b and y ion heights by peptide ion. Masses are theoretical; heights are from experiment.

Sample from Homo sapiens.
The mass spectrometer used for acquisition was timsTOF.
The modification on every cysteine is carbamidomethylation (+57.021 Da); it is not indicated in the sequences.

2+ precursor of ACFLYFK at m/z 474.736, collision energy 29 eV
232.075   19 (b2)
294.181   56 (y2)
379.143   67 (b3)
457.245   73 (y3)
492.228   31 (b4)
570.329   56 (y4)
717.397   100 (y5)
877.428   40 (y6)

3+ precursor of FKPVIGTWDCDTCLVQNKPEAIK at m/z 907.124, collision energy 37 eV
276.171   85 (b2)
472.292   64 (b4)
557.329   55 (y5)
570.343   25 (y10^2)
585.376   23 (b5)
642.397   100 (b6)
685.424   43 (y6)
700.882   69 (y12^2)
743.445   49 (b7)
847.389   95 (b14^2)
929.524   26 (b8)
1067.998   52 (y18^2)
1195.069   35 (b20^2)
1222.601   60 (y21^2)

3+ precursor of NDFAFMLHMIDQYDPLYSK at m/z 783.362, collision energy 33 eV
234.145   100 (y2)
361.690   78 (y6^2)
377.146   77 (b3)
397.208   91 (y3)
448.183   40 (b4)
595.251   38 (b5)
607.345   60 (y5)
722.372   57 (y6)
839.376   60 (b7)
871.371   83 (b14^2)
877.418   97 (y14^2)
885.435   67 (y7)
950.952   44 (y15^2)
976.435   70 (b8)
976.440   58 (b16^2)
986.471   70 (y16^2)
1013.494   47 (y8)
1060.005   64 (y17^2)
1117.518   98 (y18^2)
1128.521   49 (y9)
1220.559   90 (b10)
1241.605   54 (y10)

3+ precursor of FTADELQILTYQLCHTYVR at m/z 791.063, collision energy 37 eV
249.123   73 (b2)
435.187   41 (b4)
437.251   41 (y3)
474.740   45 (y7^2)
538.298   53 (y4)
538.769   55 (y8^2)
564.230   41 (b5)
620.301   50 (y9^2)
670.824   59 (y10^2)
675.357   33 (y5)
677.314   32 (b6)
727.366   94 (y11^2)
783.909   100 (y12^2)
805.373   36 (b7)
835.388   30 (y6)
847.938   44 (y13^2)
904.480   62 (y14^2)
917.446   34 (b15^2)
918.457   33 (b8)
948.472   52 (y7)
969.001   31 (y15^2)
1026.515   43 (y16^2)
1031.541   24 (b9)
1049.501   27 (b17^2)
1062.033   83 (y17^2)
1076.531   18 (y8)
1112.557   41 (y18^2)
1132.589   41 (b10)
1239.594   38 (y9)
1340.642   14 (y10)
1453.726   28 (y11)
1566.810   32 (y12)

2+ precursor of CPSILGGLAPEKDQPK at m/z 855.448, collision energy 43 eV
244.166   81 (y2)
345.123   81 (b3)
372.224   53 (y3)
458.207   88 (b4)
487.251   48 (y4)
571.291   97 (b5)
615.346   67 (y5)
628.312   54 (b6)
685.334   53 (b7)
798.418   100 (b8)
841.441   82 (y7)
869.455   52 (b9)
912.479   43 (y8)
1095.550   55 (b11)
1139.605   55 (y11)
1252.690   21 (y12)
1365.774   42 (y13)
1466.731   63 (b14)